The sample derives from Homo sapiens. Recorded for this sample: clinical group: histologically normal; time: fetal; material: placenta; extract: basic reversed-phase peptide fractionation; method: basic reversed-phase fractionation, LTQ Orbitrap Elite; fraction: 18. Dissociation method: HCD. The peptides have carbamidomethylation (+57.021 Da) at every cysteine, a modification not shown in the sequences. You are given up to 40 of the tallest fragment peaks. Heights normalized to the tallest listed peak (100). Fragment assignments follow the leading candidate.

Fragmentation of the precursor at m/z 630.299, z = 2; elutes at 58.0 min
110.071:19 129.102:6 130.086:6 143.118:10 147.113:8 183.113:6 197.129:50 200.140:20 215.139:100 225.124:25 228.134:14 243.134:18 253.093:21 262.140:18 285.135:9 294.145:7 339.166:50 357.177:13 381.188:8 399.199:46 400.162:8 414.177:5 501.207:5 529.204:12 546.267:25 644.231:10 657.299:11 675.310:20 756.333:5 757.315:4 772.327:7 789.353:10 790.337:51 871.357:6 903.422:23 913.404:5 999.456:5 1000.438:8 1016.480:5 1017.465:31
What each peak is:
110.071  imm(H)
129.102  y1-H2O
130.086  y1-NH3
147.113  y1
200.140  LN-CO internal
215.139  a2
225.124  b2-H2O
228.134  LN internal
243.134  b2
253.093  HD internal
262.140  y2
285.135  FH internal
339.166  b3-H2O
357.177  b3
381.188  y3-H2O
399.199  y3
400.162  FHD internal
414.177  Q[Deamidated]FH internal
529.204  DQ[Deamidated]FH internal
546.267  y4
657.299  y5-H2O
675.310  y5
772.327  y6-H2O
790.337  y6
903.422  y7
999.456  y8-H2O
1000.438  y8-NH3
1017.465  y8
Peptide: ELNLDQ[Deamidated]FHDK
Reliability: 99%
Molecular formula: C55H82N14O20
Calculated mass: 1258.5830 Da
Source protein: Calnexin (CANX, P27824)
Species: Homo sapiens
Observed mass: 1258.583 Da
Order not shown by the fragments: E1-L2